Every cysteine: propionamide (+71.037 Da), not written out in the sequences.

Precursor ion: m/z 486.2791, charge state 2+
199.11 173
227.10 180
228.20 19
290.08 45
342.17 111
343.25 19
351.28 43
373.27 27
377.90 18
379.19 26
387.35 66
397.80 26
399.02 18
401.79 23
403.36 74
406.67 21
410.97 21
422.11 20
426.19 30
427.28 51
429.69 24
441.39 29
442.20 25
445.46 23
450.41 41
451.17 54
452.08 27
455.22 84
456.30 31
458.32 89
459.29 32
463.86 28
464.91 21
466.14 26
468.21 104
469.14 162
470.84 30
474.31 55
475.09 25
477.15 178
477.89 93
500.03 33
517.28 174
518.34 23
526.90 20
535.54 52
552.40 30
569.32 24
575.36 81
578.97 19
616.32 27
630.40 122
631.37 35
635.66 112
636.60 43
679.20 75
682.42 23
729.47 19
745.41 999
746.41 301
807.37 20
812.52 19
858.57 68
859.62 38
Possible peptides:
  ILDLNIDR (firm, 99%)
Modifications: none; Chemical formula: C42H74N12O14; Theoretical neutral mass: 970.5447 Da; Mass error: -1.1 ppm; Share of listed intensity explained: 60%; Cleavages seen: 6 of 7; Neutral mass: 970.544 Da; Order taken from the database: D7-R8
Assignments:
199.11 173 a2
227.10 180 b2
228.20 19 unassigned
290.08 45 y2
342.17 111 b3
343.25 19 unassigned
351.28 43 unassigned
373.27 27 unassigned
377.90 18 unassigned
379.19 26 unassigned
387.35 66 unassigned
397.80 26 unassigned
399.02 18 unassigned
401.79 23 unassigned
403.36 74 y3
406.67 21 unassigned
410.97 21 unassigned
422.11 20 unassigned
426.19 30 unassigned
427.28 51 unassigned
429.69 24 unassigned
441.39 29 unassigned
442.20 25 unassigned
445.46 23 unassigned
450.41 41 unassigned
451.17 54 unassigned
452.08 27 unassigned
455.22 84 b4
456.30 31 b4 isotope
458.32 89 unassigned
459.29 32 unassigned
463.86 28 unassigned
464.91 21 unassigned
466.14 26 unassigned
468.21 104 unassigned
469.14 162 unassigned
470.84 30 unassigned
474.31 55 unassigned
475.09 25 unassigned
477.15 178 precursor-H2O^2
477.89 93 unassigned
500.03 33 unassigned
517.28 174 y4
518.34 23 y4 isotope
526.90 20 unassigned
535.54 52 unassigned
552.40 30 b5-NH3
569.32 24 b5
575.36 81 unassigned
578.97 19 unassigned
616.32 27 unassigned
630.40 122 y5
631.37 35 y5 isotope
635.66 112 unassigned
636.60 43 unassigned
679.20 75 unassigned
682.42 23 b6
729.47 19 unassigned
745.41 999 y6
746.41 301 y6 isotope
807.37 20 unassigned
812.52 19 unassigned
858.57 68 y7
859.62 38 y7 isotope

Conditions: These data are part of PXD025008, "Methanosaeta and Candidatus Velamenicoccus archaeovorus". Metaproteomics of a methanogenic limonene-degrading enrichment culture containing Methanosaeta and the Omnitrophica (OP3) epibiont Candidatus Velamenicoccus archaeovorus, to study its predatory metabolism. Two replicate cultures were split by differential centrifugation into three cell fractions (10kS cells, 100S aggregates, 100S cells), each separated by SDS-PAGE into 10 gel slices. Sample details: run type: fraction series; organism: Methanosaeta and Candidatus Velamenicoccus archaeovorus (enrichment culture); material: cells; medium: methanogenic medium with limonene as carbon source; fraction: gel slice 01. The protease used was trypsin. Acquired on LTQ Orbitrap Velos with CID. Fragments were measured at unit resolution, so match them within 0.5 m/z.